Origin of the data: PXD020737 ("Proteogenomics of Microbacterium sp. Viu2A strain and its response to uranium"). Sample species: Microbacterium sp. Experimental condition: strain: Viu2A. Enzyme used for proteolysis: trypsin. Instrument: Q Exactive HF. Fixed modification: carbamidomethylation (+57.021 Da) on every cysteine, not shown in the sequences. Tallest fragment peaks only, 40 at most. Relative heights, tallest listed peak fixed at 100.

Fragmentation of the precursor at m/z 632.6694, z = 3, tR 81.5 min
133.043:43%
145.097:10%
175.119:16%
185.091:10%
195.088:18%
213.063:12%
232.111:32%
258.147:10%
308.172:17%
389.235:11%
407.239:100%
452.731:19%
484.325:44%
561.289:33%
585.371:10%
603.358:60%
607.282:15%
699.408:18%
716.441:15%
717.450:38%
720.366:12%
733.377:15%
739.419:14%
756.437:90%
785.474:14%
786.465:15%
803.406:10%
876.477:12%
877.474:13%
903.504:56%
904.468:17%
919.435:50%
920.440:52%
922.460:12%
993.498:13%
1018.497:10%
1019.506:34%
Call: PGIHSDITTAFGNTPLVR
Reliability: very strong
Mods: none
Error: -2.0 ppm
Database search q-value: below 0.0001
Protein match: Cysteine synthase A (cysK, A0ACD4B229)
Precursor neutral mass: 1894.986 Da
What each peak is: 756.437 -> y7, 903.504 -> y8, 484.325 -> y4, 452.731 -> b9-H2O(2+), 699.408 -> y6, 175.119 -> y1, 607.282 -> b6, 993.498 -> b10, 720.366 -> b7, 922.460 -> b9, 803.406 -> b8-H2O, 585.371 -> y5
Probable second peptide in the scan: HGLVPVICVGETAGDLEK/3 at m/z 632.00, with 195.088 -> b2, 308.172 -> b3, 407.239 -> b4, 561.289 -> y5, 603.358 -> b6, 716.441 -> b7, 733.377 -> y7, 876.477 -> b8, 919.435 -> y9, 1018.497 -> y10